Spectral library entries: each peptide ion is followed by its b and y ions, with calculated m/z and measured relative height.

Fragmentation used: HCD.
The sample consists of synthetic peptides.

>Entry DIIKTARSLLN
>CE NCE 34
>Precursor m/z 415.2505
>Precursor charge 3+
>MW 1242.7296
mz	Relative	annotation
133.0608	833	y1
229.1183	1000	b2
342.2024	139	b3
399.7452	167	b7 2+
443.2613	667	b8 2+
499.8033	889	b9 2+
556.3453	194	b10 2+
774.4468	83	y7
798.4832	56	b7
885.5153	250	b8
998.5993	194	b9

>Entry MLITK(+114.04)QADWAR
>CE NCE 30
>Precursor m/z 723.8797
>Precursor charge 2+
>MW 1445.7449
mz	Relative	annotation
175.1190	140	y1
245.1318	760	b2
246.1561	80	y2
358.2159	130	b3
432.2354	320	y3
459.2636	60	b4
494.7516	160	y7 2+
545.2755	470	y8 2+
547.2623	150	y4
601.8174	320	y9 2+
618.2994	370	y5
658.3595	140	y10 2+
701.4014	60	b5
746.3580	650	y6
988.4959	470	y7
1015.5241	30	b8
1089.5436	1000	y8
1202.6277	450	y9

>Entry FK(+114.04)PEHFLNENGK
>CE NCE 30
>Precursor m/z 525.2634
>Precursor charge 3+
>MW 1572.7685
mz	Relative	annotation
147.1128	80	y1
204.1343	80	y2
318.1772	80	y3
377.1876	170	b5 2+
390.2136	140	b2
411.2112	20	y7 2+
447.2198	50	y4
450.7218	70	b6 2+
479.7407	320	y8 2+
507.2638	30	b7 2+
561.2627	190	y5
592.7884	1000	y10 2+
616.3090	50	b4
628.8066	20	b9 2+
674.3468	290	y6
685.8280	20	b10 2+
713.8573	140	y11 2+
753.3679	110	b5
821.4152	250	y7
958.4741	80	y8
1087.5167	20	y9
1184.5695	30	y10

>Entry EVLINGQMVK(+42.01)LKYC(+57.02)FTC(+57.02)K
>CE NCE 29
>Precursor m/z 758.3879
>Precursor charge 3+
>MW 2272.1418
mz	Relative	annotation
147.1128	110	y1
229.1183	550	b2
307.1435	100	y2
342.2024	250	b3
408.1911	50	y3
645.3227	120	y9 2+
694.8569	30	y10 2+
760.3771	60	y11 2+
824.4064	110	y12 2+
852.9172	350	y13 2+
878.3535	160	y6
909.9386	1000	y14 2+
966.4807	360	y15 2+
1006.4485	150	y7
1023.0227	220	y16 2+
1119.5326	170	y8
1289.6381	140	y9
1388.7065	50	y10

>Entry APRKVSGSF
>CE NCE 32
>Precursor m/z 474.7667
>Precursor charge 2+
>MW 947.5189
mz	Relative	annotation
166.0863	1000	y1
169.0972	40	b2
253.1183	570	y2
276.6844	20	b5 2+
310.1397	40	y3
320.2005	110	b6 2+
325.1983	120	b3
348.7112	160	b7 2+
390.7218	10	y7 2+
392.2272	670	b8 2+
397.1718	40	y4
439.2481	350	y8 2+
453.2932	170	b4
496.2402	10	y5
552.3616	360	b5
624.3351	40	y6
639.3937	230	b6
696.4152	470	b7
780.4363	60	y7
783.4471	260	b8
877.4890	80	y8

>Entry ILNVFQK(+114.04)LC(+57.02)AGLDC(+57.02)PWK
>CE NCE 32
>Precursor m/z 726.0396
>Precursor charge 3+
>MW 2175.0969
mz	Relative	annotation
147.1128	200	y1
227.1754	670	b2
333.1921	110	y2
341.2183	660	b3
430.2449	640	y3
440.2867	150	b4
590.2755	540	y4
705.3025	310	y5
731.3525	370	y11 2+
795.3818	120	y12 2+
818.3865	210	y6
868.9160	340	y13 2+
875.4080	830	y7
918.4502	160	y14 2+
946.4451	870	y8
957.5516	90	b7
975.4717	170	y15 2+
1106.4757	1000	y9
1219.5598	710	y10
1461.6978	220	y11